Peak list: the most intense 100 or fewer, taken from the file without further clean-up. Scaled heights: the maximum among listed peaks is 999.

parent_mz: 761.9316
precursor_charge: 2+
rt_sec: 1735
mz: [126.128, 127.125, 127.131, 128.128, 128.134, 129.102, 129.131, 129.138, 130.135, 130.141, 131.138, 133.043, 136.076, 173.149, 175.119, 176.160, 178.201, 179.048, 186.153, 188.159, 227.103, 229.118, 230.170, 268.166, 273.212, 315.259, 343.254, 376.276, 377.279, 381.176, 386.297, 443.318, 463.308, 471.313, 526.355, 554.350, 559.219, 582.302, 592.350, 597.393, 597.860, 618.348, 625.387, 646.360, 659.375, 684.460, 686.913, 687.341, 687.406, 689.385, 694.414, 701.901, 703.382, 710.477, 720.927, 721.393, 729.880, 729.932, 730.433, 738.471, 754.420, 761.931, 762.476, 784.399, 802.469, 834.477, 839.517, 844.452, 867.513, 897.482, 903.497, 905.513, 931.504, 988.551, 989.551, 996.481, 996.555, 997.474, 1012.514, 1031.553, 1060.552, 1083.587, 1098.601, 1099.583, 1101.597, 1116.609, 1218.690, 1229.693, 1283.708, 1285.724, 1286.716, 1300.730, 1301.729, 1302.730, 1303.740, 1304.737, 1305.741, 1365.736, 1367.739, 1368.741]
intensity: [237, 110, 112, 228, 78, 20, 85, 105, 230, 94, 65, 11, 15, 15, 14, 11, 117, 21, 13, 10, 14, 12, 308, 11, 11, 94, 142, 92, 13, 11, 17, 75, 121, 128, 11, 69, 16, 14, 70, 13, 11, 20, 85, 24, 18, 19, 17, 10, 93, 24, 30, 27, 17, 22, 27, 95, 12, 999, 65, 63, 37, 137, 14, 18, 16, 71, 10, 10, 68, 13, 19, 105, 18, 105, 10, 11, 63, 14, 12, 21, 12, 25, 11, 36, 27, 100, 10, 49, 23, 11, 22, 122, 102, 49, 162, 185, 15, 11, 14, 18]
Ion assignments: y1 376.276 | y2 463.308 | y3 592.350 | y4 721.393 | y5 834.477 | y6 905.513 | b1 343.254 | b2 471.313 | b3 618.348 | b4 689.385 | b5 802.469 | b6 931.504 | b7 1060.552 | y4-H2O 703.382 | y7-CH4SO 988.551 | y8-CH4SO 1116.609 | b3-CH4SO 554.350 | b4-CH4SO 625.387 | b5-CH4SO 738.471 | b6-CH4SO 867.513 | b7-CH4SO 996.555 | b8-CH4SO 1083.587 | a1 315.259 | a2 443.318 | parent-CH4SO²⁺ 729.932 | parent²⁺ 761.931 | cleaved tag 230.170 | reporter 126.128 | reporter 127.125 | reporter 127.131 | reporter 128.128 | reporter 128.134 | reporter 129.131 | reporter 129.138 | reporter 130.135 | reporter 130.141 | reporter 131.138 | y1+i 377.279 | parent-CH4SO²⁺+i 730.433 | y7-CH4SO+i 989.551
ID: (tmt)-LQM(ox)AIEESK(tmt)
Reliability: 99%
Modified residues: a TMT 6/10/11-plex tag on the N-terminus, oxidation on M3 and a TMT 6/10/11-plex tag on K9
Chemical formula: C60[13C]8H117N13[15N]2O21S
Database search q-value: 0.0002
From protein: Epsin-1 (Epn1, Q80VP1)
Measured neutral mass: 1521.849 Da
Order taken from the database: none

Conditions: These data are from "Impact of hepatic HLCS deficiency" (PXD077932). The sample was taken from Mus musculus. Protease: trypsin. These are HCD spectra acquired on Orbitrap Fusion Lumos.